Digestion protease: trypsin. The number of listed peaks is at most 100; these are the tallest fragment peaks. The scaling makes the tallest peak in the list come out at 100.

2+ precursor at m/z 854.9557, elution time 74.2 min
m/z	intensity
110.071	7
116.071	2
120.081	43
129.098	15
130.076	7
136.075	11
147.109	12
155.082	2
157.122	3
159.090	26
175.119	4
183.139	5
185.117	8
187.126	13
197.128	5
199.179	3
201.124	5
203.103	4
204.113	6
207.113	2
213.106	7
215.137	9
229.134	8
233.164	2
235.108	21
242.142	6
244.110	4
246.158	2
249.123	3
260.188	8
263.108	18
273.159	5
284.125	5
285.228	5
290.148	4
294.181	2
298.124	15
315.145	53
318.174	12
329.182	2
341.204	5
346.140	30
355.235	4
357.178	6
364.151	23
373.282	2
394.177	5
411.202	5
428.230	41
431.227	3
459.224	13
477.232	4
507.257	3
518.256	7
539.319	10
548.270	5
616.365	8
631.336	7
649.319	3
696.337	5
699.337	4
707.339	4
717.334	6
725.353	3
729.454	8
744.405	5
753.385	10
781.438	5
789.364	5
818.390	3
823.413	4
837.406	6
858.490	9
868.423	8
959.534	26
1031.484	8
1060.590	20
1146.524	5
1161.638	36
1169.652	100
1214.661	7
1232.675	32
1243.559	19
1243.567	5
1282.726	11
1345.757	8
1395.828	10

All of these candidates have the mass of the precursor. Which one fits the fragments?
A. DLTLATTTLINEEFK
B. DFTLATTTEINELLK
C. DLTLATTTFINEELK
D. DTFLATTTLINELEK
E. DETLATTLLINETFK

B
The b and y ions that match come to 1 for A, 14 for B, 0 for C, 10 for D and 1 for E.

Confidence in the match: 0.99
Matched peaks: 120.08 Imm-F, 1161.64 y10, 1232.68 y11, 346.14 b3-H2O, 959.53 y8, 364.15 b3, 235.11 a2, 1060.59 y9, 263.11 b2, 459.22 b4-H2O, 858.49 y7, 616.37 y5, 1345.76 y12, 729.45 y6, 1214.66 y11-H2O, 357.18 internal EIN, 548.27 b5, 477.23 b4, 649.32 b6, 373.28 y3